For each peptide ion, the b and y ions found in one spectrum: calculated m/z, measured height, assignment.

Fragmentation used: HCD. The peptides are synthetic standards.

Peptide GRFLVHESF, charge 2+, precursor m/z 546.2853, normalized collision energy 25
420.230:100.0 (b7^2+)
463.746:75.0 (b8^2+)
355.708:38.2 (b6^2+)
573.351:35.9 (b5)
710.410:35.5 (b6)
253.118:32.6 (y2)
166.086:16.3 (y1)
519.220:16.2 (y4)
382.161:8.1 (y3)
839.452:6.7 (b7)
474.282:5.6 (b4)
618.288:3.5 (y5)

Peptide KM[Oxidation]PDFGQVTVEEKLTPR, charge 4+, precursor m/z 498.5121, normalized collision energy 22
586.338:100.0 (y10^2+)
536.803:87.4 (y9^2+)
820.366:24.5 (b7)
650.367:17.8 (y11^2+)
486.280:17.6 (y8^2+)
488.217:16.0 (b4)
410.687:15.9 (b7^2+)
692.307:12.0 (b6)
635.286:11.5 (b5)
346.657:10.5 (b6^2+)
391.228:8.8 (y10^3+)
678.878:8.8 (y12^2+)
276.138:7.2 (b2)
436.745:6.7 (y7^2+)
572.637:5.6 (y15^3+)
460.221:5.6 (b8^2+)
358.205:3.5 (y9^3+)
872.484:3.4 (y7)
433.914:3.1 (y11^3+)
510.745:2.7 (b9^2+)
452.921:2.7 (y12^3+)
373.219:2.6 (y3)
318.147:2.5 (b5^2+)
743.441:2.2 (y6)
272.172:2.1 (y2)
614.398:2.0 (y5)
919.434:1.3 (b8)
372.224:1.3 (y6^2+)
244.612:0.8 (b4^2+)

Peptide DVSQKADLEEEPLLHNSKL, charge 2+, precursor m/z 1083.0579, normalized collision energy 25
1017.511:100.0 (b18^2+)
921.552:84.7 (y8)
598.331:70.7 (y5)
1025.544:67.1 (y18^2+)
976.010:59.9 (y17^2+)
744.352:44.3 (b7)
461.272:41.9 (y4)
629.325:35.4 (b6)
868.465:31.8 (y15^2+)
1244.564:31.1 (b11)
1050.594:27.3 (y9)
909.947:24.6 (b16^2+)
857.436:23.3 (b8)
711.415:23.0 (y6)
1179.637:22.2 (y10)
953.463:21.6 (b17^2+)
932.494:19.8 (y16^2+)
215.103:19.3 (b2)
1308.679:19.2 (y11)
986.479:18.0 (b9)
1115.521:16.8 (b10)
1421.763:13.0 (y12)
558.288:12.4 (b5)
430.193:12.3 (b4)
260.197:9.2 (y2)
347.229:7.8 (y3)
852.926:7.7 (b15^2+)
302.135:5.2 (b3)
1536.790:4.3 (y13)
1454.701:4.1 (b13)
1607.828:3.3 (y14)
824.499:2.6 (y7)

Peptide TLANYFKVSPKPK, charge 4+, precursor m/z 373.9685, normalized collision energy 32
244.166:100.0 (y2)
556.345:48.6 (y5)
655.414:47.5 (y6)
469.313:34.6 (y4)
783.509:29.2 (y7)
547.324:19.0 (y9^2+)
930.577:17.0 (y8)
604.345:16.3 (y10^2+)
465.792:14.7 (y8^2+)
639.864:13.1 (y11^2+)
215.139:12.1 (b2)
392.258:11.9 (y7^2+)
147.113:11.9 (y1)
372.261:10.1 (y3)
235.160:5.5 (y4^2+)
278.676:4.4 (y5^2+)
365.218:2.3 (y9^3+)
403.233:1.7 (y10^3+)
1093.641:1.6 (y9)
563.282:0.9 (b5)
400.219:0.7 (b4)
122.586:0.3 (y2^2+)

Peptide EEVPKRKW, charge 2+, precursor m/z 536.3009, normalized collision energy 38
714.441:100.0 (y5)
259.092:44.3 (b2)
357.724:37.4 (y5^2+)
813.509:11.3 (y6)
617.388:9.4 (y4)
407.258:8.3 (y6^2+)
489.293:5.0 (y3)
434.256:4.2 (b7^2+)
867.505:2.2 (b7)
333.192:1.6 (y2)
942.552:1.6 (y7)
205.097:1.6 (y1)
358.161:1.4 (b3)
471.780:1.1 (y7^2+)
739.410:0.9 (b6)
309.198:0.8 (y4^2+)
370.208:0.3 (b6^2+)

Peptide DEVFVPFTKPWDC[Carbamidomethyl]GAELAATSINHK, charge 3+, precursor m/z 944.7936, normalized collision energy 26
1122.049:100.0 (y20^2+)
344.145:52.8 (b3)
491.214:48.5 (b4)
245.077:26.2 (b2)
590.282:15.4 (b5)
841.453:15.0 (y8)
1171.583:11.2 (y21^2+)
770.416:10.5 (y7)
1245.118:9.1 (y22^2+)
699.378:6.7 (y6)
1769.828:6.6 (y16)
954.537:6.5 (y9)
949.465:5.4 (y17^2+)
885.417:5.2 (y16^2+)
1083.579:4.9 (y10)
999.989:4.3 (y18^2+)
598.331:3.8 (y5)
1371.669:3.5 (y13)
398.215:3.5 (y3)
1211.638:2.9 (y12)
284.172:2.9 (y2)
1161.541:2.6 (b21^2+)
1073.523:2.4 (y19^2+)
147.113:2.0 (y1)
686.338:1.8 (y13^2+)
542.293:1.6 (y10^2+)
511.299:1.3 (y4)
477.772:1.3 (y9^2+)
935.451:1.2 (b8)
1294.652:1.1 (y23^2+)
1461.705:1.1 (b12)
1486.695:0.9 (y14)

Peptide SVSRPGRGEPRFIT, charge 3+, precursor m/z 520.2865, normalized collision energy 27
463.744:100.0 (b9^2+)
633.372:42.4 (y5)
370.712:23.1 (b7^2+)
565.309:20.1 (y10^2+)
187.108:17.7 (b2)
120.066:14.1 (y1)
819.436:8.6 (y7)
686.876:7.2 (y12^2+)
430.241:6.9 (b4)
399.222:4.2 (b8^2+)

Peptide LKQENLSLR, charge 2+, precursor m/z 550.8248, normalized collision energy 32
859.463:100.0 (y7)
494.283:47.4 (y8^2+)
731.405:34.8 (y6)
242.186:21.1 (b2)
602.362:16.2 (y5)
370.245:11.6 (b3)
375.235:11.5 (y3)
175.119:11.0 (y1)
288.203:8.6 (y2)
488.319:6.1 (y4)
499.287:3.4 (b4)
987.558:2.9 (y8)
430.235:2.4 (y7^2+)
813.446:1.2 (b7)
613.330:1.1 (b5)
407.227:0.4 (b7^2+)

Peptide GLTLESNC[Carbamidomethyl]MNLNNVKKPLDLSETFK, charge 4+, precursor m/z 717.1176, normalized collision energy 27
827.742:100.0 (y21^3+)
784.728:97.8 (y20^3+)
717.703:70.9 (y18^3+)
272.160:66.8 (b3)
865.437:44.4 (y22^3+)
930.515:40.8 (y16^2+)
996.035:39.3 (y17^2+)
816.951:38.2 (y14^2+)
899.119:37.0 (y23^3+)
1049.551:35.9 (y9)
171.113:32.0 (b2)
755.717:25.8 (y19^3+)
1176.588:21.3 (y20^2+)
1076.050:21.0 (y18^2+)
873.493:19.9 (y15^2+)
525.279:14.4 (y9^2+)
589.327:11.7 (y10^2+)
839.415:11.5 (y7)
653.374:11.5 (y11^2+)
1241.109:10.4 (y21^2+)
724.388:10.4 (y6)
514.287:10.1 (b5)
147.113:9.8 (y1)
1133.072:9.4 (y19^2+)
664.359:8.9 (y17^3+)
395.229:8.4 (y3)
759.930:8.3 (y13^2+)
620.679:7.8 (y16^3+)
385.245:5.2 (b4)
294.181:4.9 (y2)
702.909:4.4 (y12^2+)
611.304:4.4 (y5)
952.499:4.3 (y8)
601.319:4.0 (b6)
582.665:3.1 (y15^3+)

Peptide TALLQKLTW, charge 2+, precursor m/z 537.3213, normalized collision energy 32
173.092:100.0 (b2)
286.176:54.4 (b3)
675.382:52.1 (y5)
788.466:42.0 (y6)
205.097:41.9 (y1)
547.324:34.1 (y4)
306.145:32.3 (y2)
901.551:23.4 (y7)
768.498:21.1 (b7)
869.545:12.9 (b8)
399.260:7.2 (b4)
527.319:6.9 (b5)
655.414:6.2 (b6)
394.737:4.3 (y6^2+)
451.279:4.0 (y7^2+)
972.588:2.7 (y8)
419.229:2.5 (y3)
435.276:2.2 (b8^2+)

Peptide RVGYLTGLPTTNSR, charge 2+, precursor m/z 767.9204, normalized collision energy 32
860.499:100.0 (b8)
175.119:40.5 (y1)
675.342:35.0 (y6)
747.415:30.7 (b7)
1378.733:26.2 (y13)
946.495:23.5 (y9)
1279.664:23.1 (y12)
845.448:21.4 (y8)
1059.579:19.8 (y10)
262.151:13.2 (y2)
1360.722:12.5 (b13)
1058.599:11.5 (b10)
376.194:10.2 (y3)
690.393:9.4 (b6)
578.289:9.2 (y5)
589.346:9.0 (b5)
1273.690:8.9 (b12)
1159.647:8.8 (b11)
477.242:8.7 (y4)
1222.643:4.2 (y11)

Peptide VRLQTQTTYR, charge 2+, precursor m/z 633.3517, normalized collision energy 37
1010.527:100.0 (y8)
175.119:96.7 (y1)
769.384:59.4 (y6)
897.442:50.4 (y7)
928.521:29.6 (b8)
256.177:28.0 (b2)
726.426:27.4 (b6)
668.336:23.1 (y5)
540.278:21.2 (y4)
338.182:18.4 (y2)
497.319:18.0 (b4)
827.473:17.0 (b7)
598.367:15.1 (b5)
583.817:13.8 (y9^2+)
1091.584:13.6 (b9)
439.230:12.2 (y3)
369.261:12.0 (b3)
363.716:4.3 (b6^2+)
414.240:3.7 (b7^2+)
299.687:3.3 (b5^2+)
505.767:3.1 (y8^2+)
464.764:1.3 (b8^2+)